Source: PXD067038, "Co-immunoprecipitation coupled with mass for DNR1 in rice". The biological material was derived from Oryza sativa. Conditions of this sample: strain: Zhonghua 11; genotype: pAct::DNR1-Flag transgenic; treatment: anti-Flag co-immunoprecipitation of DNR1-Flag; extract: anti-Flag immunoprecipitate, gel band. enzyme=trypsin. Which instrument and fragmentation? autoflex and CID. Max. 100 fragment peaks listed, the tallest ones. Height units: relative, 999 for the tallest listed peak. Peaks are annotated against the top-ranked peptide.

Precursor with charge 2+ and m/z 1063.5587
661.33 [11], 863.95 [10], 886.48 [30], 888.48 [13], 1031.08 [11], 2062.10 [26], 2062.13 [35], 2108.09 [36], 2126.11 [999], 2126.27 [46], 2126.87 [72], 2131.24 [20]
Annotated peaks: 661.33: y5 | 886.48: y7 | 863.95: y16^2+ | 2126.11: p
ID: SVVNPGNPSGAFIPKPM[Oxidation]LER - 0.60
Neutral mass: 2125.103 Da